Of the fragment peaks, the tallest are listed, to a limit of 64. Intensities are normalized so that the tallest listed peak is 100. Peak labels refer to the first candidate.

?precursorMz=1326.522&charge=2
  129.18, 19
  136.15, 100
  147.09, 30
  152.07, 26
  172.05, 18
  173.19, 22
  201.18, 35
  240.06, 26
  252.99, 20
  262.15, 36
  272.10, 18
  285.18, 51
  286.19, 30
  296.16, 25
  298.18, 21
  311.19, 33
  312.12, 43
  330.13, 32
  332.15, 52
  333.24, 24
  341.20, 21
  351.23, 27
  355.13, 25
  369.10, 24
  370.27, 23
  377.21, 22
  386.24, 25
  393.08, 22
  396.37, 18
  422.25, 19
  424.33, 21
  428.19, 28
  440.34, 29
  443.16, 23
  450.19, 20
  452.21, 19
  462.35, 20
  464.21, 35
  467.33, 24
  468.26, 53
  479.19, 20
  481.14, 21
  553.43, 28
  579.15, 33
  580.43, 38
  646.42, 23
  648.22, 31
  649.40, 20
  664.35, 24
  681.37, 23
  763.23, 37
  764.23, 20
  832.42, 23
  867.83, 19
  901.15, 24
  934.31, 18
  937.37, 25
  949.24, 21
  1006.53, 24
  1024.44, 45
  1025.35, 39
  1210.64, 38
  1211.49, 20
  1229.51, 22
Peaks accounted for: 147.09 is y1 | 262.15 is y2 | 377.21 is y3 | 464.21 is y4 | 579.15 is y5 | 201.18 is b2 | 1229.51 is b12 | 129.18 is y1-18 | 648.22 is y6-98 | 763.23 is y7-98 | 937.37 is y9-98 | 1024.44 is y10-98 | 296.16 is b3-18 | 467.33 is b5-18 | 468.26 is b5-17 | 681.37 is b7-18 | 173.19 is a2 | 764.23 is y7-98 13C
Peptide call: EALGNLTELNSSDGESSSDS[Phospho]DSDDK
Probability correct: 0.65
Other possibilities: EALGNLTELNSSDGESS[Phospho]SDSDSDDK (confidence 0.20); EALGNLTELNSSDGESSS[Phospho]DSDSDDK (confidence 0.10)
Protein match: Small ribosomal subunit protein mS39 (Ptcd3, Q14C51)
Precursor neutral mass: 2651.029 Da

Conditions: The biological material was derived from Mus musculus. Acquisition instrument: Orbitrap Fusion Lumos. Fragments were measured at unit resolution, so match them within 0.5 m/z.